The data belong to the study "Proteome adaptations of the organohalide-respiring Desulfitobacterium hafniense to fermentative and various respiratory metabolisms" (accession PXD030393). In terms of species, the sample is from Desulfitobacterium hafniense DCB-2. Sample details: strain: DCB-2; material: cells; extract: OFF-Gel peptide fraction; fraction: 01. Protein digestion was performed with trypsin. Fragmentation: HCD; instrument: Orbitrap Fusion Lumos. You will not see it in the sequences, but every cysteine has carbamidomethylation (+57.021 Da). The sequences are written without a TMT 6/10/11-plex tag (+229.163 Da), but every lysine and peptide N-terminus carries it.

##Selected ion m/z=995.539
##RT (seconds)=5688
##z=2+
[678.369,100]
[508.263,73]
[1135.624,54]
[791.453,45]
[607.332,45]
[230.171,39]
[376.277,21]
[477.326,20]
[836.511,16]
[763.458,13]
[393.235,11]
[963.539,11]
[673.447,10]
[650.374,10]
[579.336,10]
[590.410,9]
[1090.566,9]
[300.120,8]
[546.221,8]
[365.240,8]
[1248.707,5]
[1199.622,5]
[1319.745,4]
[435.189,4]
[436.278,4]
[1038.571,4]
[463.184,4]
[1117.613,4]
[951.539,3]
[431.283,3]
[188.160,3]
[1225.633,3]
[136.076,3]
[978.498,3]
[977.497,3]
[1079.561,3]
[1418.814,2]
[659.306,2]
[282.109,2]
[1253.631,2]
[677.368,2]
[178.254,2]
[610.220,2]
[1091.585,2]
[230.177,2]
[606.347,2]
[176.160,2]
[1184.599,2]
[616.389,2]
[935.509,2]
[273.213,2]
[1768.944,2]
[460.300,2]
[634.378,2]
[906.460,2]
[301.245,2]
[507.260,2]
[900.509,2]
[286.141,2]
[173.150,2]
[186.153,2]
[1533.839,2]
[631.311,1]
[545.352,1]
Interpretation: YDVAIPSDYM(ox)ITK - very high, 99%
PTMs: oxidation on M10; Formula: C85[13C]8H146N16[15N]2O27S; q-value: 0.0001; Source protein: Extracellular solute-binding protein family 1 (Dhaf_2583, B8FVA1); Residues: 80-92; Species: Desulfitobacterium hafniense; Observed mass: 1989.063 Da
Peak labels: 136.076 is imm Y, 230.171 is cleaved tag, 282.109 is internal PSD-H2O, 286.141 is internal DVA, 300.120 is internal PSD, 365.240 is a1, 376.277 is y1, 393.235 is b1, 460.300 is y2-NH3, 463.184 is internal PSDY, 477.326 is y2, 508.263 is b2, 579.336 is a3, 590.410 is y3, 607.332 is b3, 610.220 is internal PSDYM(ox), 650.374 is a4, 673.447 is y4-CH4SO, 678.369 is b4, 763.458 is a5, 791.453 is b5, 836.511 is y5-CH4SO, 900.509 is y5, 951.539 is y6-CH4SO, 963.539 is precursor-CH4SO++, 1038.571 is y7-CH4SO, 1090.566 is b8, 1135.624 is y8-CH4SO, 1199.622 is y8, 1225.633 is a9, 1248.707 is y9-CH4SO, 1253.631 is b9, 1319.745 is y10-CH4SO, 1418.814 is y11-CH4SO, 1533.839 is y12-CH4SO